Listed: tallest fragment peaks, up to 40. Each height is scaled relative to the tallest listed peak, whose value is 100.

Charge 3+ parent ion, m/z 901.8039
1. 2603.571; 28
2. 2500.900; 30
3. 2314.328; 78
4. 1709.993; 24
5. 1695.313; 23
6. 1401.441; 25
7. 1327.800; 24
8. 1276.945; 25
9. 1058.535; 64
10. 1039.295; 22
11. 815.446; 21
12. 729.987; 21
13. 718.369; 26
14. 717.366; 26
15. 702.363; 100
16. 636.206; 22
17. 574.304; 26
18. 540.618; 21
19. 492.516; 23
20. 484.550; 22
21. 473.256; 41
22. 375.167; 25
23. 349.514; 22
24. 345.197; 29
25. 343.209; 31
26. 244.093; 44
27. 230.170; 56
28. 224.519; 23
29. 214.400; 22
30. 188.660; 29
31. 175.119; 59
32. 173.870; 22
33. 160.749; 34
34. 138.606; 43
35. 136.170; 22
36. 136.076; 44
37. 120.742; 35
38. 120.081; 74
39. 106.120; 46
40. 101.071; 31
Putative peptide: [TMT6plex]-DQTQLQDIVQALFQEPYNPAR
Confidence: 90%
Modified residues: a TMT 6/10/11-plex tag on the N-terminus
Elemental formula: C117[13C]4H188N31[15N]O38
Monoisotopic mass: 2702.3867 Da
Share of listed intensity explained: 45%
Observed mass: 2702.390 Da
Fragment matches:
ion	m/z
y1	175.119
y3	343.209
y6	717.366
b1	345.197
b2	473.256
b3	574.304
b4	702.363
b5	815.446
b7	1058.535
internal-PYN	375.167
imm Q	101.071
imm F	120.081
imm Y	136.076
tag ion	230.170

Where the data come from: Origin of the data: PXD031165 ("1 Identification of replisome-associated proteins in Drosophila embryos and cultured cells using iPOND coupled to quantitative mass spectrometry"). Sample organism: Drosophila melanogaster. Sample details: material: whole embryos; time: 3-5 h after egg laying (post-MZT); extract: iPOND streptavidin pull-down of EdU-labelled nascent chromatin; multiplexed conditions: EdU pulse and thymidine chase replicates. The protease here was trypsin. Fragmentation was done with HCD.